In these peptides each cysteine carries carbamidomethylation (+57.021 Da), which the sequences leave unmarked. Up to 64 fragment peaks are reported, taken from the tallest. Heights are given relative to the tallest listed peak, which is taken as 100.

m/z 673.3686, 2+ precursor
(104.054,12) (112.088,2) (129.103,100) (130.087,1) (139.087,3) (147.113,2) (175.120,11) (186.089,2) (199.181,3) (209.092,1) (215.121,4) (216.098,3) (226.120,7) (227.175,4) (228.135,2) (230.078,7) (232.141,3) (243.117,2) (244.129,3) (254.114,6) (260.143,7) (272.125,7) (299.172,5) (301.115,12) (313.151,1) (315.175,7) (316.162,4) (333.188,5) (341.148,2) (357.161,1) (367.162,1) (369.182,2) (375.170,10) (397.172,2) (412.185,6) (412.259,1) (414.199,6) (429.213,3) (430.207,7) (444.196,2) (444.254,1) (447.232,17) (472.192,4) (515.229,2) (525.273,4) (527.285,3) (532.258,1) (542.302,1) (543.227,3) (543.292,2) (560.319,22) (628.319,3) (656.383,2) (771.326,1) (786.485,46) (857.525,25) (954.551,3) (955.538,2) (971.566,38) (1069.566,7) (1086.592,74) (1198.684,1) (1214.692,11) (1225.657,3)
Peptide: MKDNAILINTGR (prob. 99%)
Intensity explained: 68%
Bonds covered: 10 of 11
Protein: D-lactate dehydrogenase (HMPREF9195_01426, A0AA87NM46)
Observed mass: 1344.723 Da
Residues the ladder does not order: none
Assigned peaks: 104.054 (imm M), 112.088 (imm R-NH3), 175.120 (y1), 186.089 (internal NA), 199.181 (internal IL-CO), 216.098 (internal NT), 227.175 (internal IL), 228.135 (internal IN), 230.078 (internal DN), 232.141 (y2), 243.117 (b2-NH3), 244.129 (internal KD), 260.143 (b2), 299.172 (internal NAI), 301.115 (internal DNA), 315.175 (y3-H2O), 316.162 (y3-NH3), 333.188 (y3), 357.161 (b3-H2O), 375.170 (b3), 412.259 (internal NAIL), 414.199 (internal DNAI), 429.213 (internal KDNA), 430.207 (y4-NH3), 447.232 (y4), 472.192 (b4-NH3), 542.302 (y5-H2O), 543.227 (b5-NH3), 543.292 (y5-NH3), 560.319 (y5), 786.485 (y7), 857.525 (y8), 971.566 (y9), 1069.566 (y10-NH3), 1086.592 (y10), 1214.692 (y11)

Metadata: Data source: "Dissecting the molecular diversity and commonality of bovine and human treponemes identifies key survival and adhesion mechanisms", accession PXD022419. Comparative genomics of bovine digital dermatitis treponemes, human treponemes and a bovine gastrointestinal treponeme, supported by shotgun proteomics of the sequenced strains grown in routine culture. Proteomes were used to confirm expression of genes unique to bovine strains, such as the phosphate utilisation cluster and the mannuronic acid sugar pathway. Digestion: trypsin. The measurements were made on Q Exactive.